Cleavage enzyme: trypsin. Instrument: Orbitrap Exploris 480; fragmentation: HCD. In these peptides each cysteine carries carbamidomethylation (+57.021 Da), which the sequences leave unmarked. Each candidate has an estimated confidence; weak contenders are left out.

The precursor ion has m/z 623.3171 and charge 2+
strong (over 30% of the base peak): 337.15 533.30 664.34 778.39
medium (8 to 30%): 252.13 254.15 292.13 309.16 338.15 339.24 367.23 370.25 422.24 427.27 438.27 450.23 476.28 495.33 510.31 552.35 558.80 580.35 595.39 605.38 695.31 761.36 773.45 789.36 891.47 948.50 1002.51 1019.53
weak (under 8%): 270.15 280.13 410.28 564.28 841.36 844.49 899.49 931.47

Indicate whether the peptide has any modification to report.
The answer is no.

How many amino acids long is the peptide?
Residue count: 12.

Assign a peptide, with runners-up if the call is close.
EPAGLNMGSTLR
ID confidence: 0.99

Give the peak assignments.
a3	270.15
b3-H2O	280.13
b4-H2O	337.15
b5-H2O	450.23
y4	476.28
y5	533.30
y11²⁺	558.80
b6-H2O	564.28
y6	664.34
y7-NH3	761.36
y7	778.39
y8	891.47
y9-NH3	931.47
y9	948.50
y10-NH3	1002.51
y10	1019.53

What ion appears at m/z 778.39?
Ion y7 is the peak at m/z 778.39: the last 7 residues (NMGSTLR), charge 1+.

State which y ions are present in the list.
y4, y5, y6, y7, y8, y9, y10 and y11.